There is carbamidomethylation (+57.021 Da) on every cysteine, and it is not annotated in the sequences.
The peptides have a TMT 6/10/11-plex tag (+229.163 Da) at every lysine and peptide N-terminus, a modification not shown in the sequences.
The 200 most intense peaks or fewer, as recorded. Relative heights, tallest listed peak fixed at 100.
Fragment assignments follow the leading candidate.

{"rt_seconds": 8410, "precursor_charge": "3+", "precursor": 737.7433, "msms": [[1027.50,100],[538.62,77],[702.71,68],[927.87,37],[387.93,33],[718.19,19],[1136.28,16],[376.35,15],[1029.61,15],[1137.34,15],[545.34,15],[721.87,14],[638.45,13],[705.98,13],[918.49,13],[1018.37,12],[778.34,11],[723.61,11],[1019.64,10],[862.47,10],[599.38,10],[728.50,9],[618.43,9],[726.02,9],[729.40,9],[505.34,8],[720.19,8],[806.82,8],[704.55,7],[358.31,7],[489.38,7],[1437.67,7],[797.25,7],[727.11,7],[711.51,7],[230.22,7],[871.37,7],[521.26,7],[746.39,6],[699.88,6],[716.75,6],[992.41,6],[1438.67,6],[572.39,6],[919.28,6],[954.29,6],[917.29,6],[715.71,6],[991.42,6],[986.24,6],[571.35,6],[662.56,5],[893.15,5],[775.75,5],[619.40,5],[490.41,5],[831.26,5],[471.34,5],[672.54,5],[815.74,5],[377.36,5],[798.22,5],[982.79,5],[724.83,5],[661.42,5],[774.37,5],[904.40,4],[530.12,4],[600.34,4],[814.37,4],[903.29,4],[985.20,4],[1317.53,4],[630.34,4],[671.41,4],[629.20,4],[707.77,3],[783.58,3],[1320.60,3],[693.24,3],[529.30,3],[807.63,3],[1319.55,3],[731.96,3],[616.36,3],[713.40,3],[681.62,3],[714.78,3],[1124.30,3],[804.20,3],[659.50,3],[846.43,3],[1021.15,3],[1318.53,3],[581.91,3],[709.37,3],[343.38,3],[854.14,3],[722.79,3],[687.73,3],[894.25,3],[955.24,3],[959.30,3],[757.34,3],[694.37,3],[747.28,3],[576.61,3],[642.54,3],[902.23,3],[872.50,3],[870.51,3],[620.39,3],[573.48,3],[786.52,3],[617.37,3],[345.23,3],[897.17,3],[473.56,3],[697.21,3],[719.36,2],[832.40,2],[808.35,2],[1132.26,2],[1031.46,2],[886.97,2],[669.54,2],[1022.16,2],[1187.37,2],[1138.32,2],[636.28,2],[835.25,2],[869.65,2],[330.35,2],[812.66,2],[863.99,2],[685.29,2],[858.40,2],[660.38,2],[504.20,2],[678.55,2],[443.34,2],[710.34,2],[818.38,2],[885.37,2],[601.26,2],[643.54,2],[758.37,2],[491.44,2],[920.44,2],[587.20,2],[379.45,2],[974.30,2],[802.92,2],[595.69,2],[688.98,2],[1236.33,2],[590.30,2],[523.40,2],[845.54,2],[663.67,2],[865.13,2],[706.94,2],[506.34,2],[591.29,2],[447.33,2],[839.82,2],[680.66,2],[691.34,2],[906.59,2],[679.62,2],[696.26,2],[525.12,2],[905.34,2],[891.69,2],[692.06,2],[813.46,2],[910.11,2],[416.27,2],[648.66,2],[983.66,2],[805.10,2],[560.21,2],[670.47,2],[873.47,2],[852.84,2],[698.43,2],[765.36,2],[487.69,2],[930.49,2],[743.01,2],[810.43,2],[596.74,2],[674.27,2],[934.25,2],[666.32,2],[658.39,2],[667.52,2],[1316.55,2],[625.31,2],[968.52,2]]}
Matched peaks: y1 +K 376.35, y2 +E 505.34, y3 +I 618.43, y4++ +R 387.93, y11++ 806.82, y13++ +LQ 927.87, b2 +QL 471.34, b3 +Q 599.38, b4 +F 746.39, b10 1437.67, b4-H2O 728.50, y7++ or y11+++ 538.62, b13++ or y13-H2O++ 918.49, y1 iso1 377.36, y2 iso1 506.34, b4 iso1 747.28, b10 iso1 1438.67
Proposed sequence: QLQFFQDVSDRIEK 99%
Elemental formula: C94[13C]8H161N23[15N]2O29
Cleavages seen: 8 of 13
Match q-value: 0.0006
Protein match: Serine/threonine-protein kinase/endoribonuclease IRE1 (ERN1, O75460)
Residues: 838-851
Observed mass: 2210.208 Da

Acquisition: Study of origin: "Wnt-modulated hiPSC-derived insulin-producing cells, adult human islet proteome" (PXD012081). The sample was sourced from Homo sapiens. Experimental condition: run type: fraction series; material: hiPSC-derived pancreatic endocrine cells and adult pancreatic islets (mixed in TMT pool); extract: basic pH reversed-phase peptide fraction. The protease here was trypsin. The spectra come from Orbitrap Fusion, and fragmentation was by CID. Fragment masses are of low resolution, good to about 0.5 m/z.